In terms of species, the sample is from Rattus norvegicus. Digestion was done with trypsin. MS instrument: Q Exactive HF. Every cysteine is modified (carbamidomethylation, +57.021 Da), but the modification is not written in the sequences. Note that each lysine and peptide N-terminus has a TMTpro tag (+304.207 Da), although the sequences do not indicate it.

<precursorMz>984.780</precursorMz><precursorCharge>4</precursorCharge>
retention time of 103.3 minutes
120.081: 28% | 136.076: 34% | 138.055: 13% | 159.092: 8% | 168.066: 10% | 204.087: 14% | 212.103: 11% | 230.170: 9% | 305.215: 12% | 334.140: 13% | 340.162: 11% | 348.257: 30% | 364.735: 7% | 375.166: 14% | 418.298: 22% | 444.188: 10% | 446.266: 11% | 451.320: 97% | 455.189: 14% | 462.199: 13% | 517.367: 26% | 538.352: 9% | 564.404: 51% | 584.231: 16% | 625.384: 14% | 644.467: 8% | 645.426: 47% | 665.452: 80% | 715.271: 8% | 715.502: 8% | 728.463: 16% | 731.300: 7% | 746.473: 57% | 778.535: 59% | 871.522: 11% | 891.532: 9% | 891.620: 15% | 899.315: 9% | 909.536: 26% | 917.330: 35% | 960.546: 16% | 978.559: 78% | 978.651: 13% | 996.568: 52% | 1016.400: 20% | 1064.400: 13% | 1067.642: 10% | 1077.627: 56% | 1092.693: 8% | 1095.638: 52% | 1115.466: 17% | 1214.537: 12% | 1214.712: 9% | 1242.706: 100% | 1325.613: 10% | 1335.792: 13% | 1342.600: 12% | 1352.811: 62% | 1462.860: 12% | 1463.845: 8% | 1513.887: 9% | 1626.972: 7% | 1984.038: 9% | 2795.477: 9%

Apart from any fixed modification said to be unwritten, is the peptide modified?
No reportable modification.

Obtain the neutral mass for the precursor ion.
That works out to 3935.091 Da: (m/z − 1.00728) × 4.

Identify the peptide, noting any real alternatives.
LVQTYSVFPNQDEMSDVVVQPYNSLLTLK
Chance of being right: 99%

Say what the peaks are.
imm. F: 120.081
imm. Y: 136.076
internal PN: 212.103
cleaved tag: 305.215
internal PNQ: 340.162
internal PYN: 375.166
b(1): 418.298
y(1): 451.320
internal PNQD: 455.189
internal PYNS: 462.199
b(2): 517.367
y(2): 564.404
internal PNQDE: 584.231
b(3): 645.426
y(3): 665.452
internal PNQDEM: 715.271
b(4)-H2O: 728.463
b(4): 746.473
y(4): 778.535
b(5)-H2O: 891.532
y(5): 891.620
b(5): 909.536
b(6)-H2O: 978.559
y(6): 978.651
b(6): 996.568
a(7): 1067.642
b(7)-H2O: 1077.627
y(7): 1092.693
b(7): 1095.638
a(8): 1214.712
b(8): 1242.706
y(9)-NH3: 1335.792
y(9): 1352.811
y(10)-H2O: 1462.860
y(10)-NH3: 1463.845

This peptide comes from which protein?
Tubulin gamma-1 chain (Tubg1, P83888), residues 165 to 193 (other genes whose proteins hold it: 3).

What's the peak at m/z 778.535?
m/z 778.535 is identified as y(4), representing the last 4 residues (LTLK), charge 1+.